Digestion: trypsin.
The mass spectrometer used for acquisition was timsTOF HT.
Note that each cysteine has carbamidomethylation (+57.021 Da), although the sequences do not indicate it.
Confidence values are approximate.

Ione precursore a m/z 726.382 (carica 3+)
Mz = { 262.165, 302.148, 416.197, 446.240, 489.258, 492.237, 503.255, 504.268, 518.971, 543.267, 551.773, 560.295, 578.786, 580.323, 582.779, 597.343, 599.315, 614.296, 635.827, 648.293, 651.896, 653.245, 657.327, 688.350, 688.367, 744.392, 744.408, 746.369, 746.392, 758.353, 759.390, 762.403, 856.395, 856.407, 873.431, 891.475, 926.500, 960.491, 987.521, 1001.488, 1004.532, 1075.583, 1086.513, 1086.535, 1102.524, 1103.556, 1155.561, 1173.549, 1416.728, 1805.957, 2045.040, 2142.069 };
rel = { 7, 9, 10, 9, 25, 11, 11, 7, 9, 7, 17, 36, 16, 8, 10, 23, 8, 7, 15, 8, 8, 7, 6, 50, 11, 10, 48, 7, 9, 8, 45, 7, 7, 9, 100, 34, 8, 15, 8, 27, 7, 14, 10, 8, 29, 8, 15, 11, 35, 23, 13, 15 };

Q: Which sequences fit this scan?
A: IQNQLFFIATQNAQAWQR [very high, 99%]

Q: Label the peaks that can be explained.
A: 489.26 y_3; 543.27 y_4-17; 551.77 y_9^2+; 560.30 y_4; 578.79 y_10-17^2+; 597.34 b_5; 688.35 y_5; 744.41 b_6; 759.39 y_6; 856.41 y_7-17; 873.43 y_7; 891.48 b_7; 987.52 b_8-17; 1001.49 y_8; 1075.58 b_9; 1102.52 y_9; 1155.56 y_10-18

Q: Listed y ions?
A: y3, y4, y5, y6, y7, y8 and y9.

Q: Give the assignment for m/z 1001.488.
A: It is y_8 at m/z 1001.488: the last 8 residues (QNAQAWQR), charge 1+.

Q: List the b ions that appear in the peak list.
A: b5, b6, b7 and b9.